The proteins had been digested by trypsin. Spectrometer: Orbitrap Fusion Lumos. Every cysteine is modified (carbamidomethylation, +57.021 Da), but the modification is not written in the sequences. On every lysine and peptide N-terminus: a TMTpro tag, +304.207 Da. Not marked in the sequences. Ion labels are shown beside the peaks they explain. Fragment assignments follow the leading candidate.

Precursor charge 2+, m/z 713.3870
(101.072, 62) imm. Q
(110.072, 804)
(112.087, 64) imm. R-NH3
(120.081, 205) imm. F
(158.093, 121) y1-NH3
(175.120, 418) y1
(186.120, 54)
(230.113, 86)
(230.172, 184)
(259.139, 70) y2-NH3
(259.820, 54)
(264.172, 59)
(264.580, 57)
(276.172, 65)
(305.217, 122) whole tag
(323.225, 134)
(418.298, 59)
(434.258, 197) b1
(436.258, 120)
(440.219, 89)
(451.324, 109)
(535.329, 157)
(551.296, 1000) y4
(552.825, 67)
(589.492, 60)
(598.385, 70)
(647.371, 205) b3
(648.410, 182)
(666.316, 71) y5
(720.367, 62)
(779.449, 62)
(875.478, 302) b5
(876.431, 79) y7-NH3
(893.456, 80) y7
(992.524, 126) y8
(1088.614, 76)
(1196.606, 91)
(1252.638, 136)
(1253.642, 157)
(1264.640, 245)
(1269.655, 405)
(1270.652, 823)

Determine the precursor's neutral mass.
A neutral mass of 1424.759 Da follows from (m/z − 1.00728) × 2.

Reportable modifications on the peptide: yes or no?
None to report.

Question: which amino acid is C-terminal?
R (arginine).

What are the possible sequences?
EVNIDFQTR
Estimated probability: 0.99

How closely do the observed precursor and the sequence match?
The calculated value is m/z 713.3865, and the resulting error is +0.7 ppm.

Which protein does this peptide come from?
Regulator of G-protein signaling 8 (Rgs8, Q8BXT1), residues 120 to 128.